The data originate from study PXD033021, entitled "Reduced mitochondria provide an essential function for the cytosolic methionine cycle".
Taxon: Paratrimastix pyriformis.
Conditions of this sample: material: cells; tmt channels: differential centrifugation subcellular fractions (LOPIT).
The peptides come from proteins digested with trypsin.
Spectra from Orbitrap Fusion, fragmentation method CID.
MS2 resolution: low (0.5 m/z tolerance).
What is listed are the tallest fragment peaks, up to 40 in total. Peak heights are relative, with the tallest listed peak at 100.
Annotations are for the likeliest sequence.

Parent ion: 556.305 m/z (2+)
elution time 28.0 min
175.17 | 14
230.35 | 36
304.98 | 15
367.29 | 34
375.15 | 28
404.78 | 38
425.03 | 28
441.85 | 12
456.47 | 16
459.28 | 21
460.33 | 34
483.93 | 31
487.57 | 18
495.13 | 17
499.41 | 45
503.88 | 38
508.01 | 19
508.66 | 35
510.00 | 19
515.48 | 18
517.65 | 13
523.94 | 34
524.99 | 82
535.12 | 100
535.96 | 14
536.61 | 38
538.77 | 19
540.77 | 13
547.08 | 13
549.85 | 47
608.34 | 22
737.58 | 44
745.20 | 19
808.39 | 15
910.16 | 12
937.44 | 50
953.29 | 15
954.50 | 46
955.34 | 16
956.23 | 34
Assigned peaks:
| m/z | ion |
|---|---|
| 175.17 | y1+ +R |
| 375.15 | y3+ +AE |
| 745.20 | y6+ +QIE |
| 367.29 | b1+ +[TMT6plex]-H |
| 495.13 | b2+ +Q |
| 608.34 | b3+ +I |
| 737.58 | b4+ +E |
| 808.39 | b5+ +A |
| 404.78 | b5++ |
| 937.44 | b6+ +E |
| 547.08 | precursor-H2O++ |
Candidate peptides: {"[TMT6plex]-HQIEAER": 0.98}
PTMs: a TMT 6/10/11-plex tag on the N-terminus
Matched intensity: 25%
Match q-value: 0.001
Organism: Paratrimastix pyriformis
Measured neutral mass: 1110.595 Da